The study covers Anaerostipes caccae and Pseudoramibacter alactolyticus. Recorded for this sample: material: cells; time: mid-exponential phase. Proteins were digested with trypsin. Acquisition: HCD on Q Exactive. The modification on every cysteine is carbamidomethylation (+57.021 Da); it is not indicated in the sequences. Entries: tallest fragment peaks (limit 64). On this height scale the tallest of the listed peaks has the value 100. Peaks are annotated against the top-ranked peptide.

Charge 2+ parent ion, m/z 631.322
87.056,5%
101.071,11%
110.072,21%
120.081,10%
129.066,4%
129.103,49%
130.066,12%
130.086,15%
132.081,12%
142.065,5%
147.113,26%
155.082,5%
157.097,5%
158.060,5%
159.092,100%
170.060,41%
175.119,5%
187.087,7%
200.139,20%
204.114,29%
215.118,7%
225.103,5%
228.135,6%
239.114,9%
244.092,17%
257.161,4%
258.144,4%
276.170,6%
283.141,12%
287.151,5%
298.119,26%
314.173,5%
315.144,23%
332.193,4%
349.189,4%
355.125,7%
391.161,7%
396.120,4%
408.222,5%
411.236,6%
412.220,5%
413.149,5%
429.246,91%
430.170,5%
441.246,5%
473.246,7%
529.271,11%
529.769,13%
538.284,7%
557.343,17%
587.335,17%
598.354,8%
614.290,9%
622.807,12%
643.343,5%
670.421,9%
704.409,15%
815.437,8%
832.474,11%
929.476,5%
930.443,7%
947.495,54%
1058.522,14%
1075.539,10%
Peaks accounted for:
ion	m/z
y1	147.113
y3	332.193
y4	429.246
y5	557.343
y6	704.409
y7	832.474
y8	947.495
y9	1075.539
y9^2	538.284
b2	315.144
b3	430.170
b7	930.443
y1-H2O	129.103
y1-NH3	130.086
y2-H2O	257.161
y2-NH3	258.144
y4-H2O	411.236
y4-NH3	412.220
y7-NH3	815.437
y7-NH3^2	408.222
y8-H2O	929.476
y9-NH3	1058.522
y9-H2O^2	529.271
y9-NH3^2	529.769
b2-NH3	298.119
b3-NH3	413.149
a2	287.151
prec-NH3^2	622.807
int(PG)	155.082
int(QD)	244.092
int(FK)	276.170
int(PGQ)	283.141
int(DQF)	391.161
Imm-Q	101.071
Imm-F	120.081
Imm-W	159.092
Top hit: WQDQFKPGQK
Posterior probability: 99%
Also possible: n/a
Mods: none
Elemental formula: C58H84N16O16
Monoisotopic mass: 1260.6251 Da
Explained intensity: 69%
Cleavages seen: 8 of 9
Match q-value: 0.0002
From protein: GroES-like protein (ANACAC_00867, B0MBE0)
Residues: 92-101
Order taken from the database: G8-Q9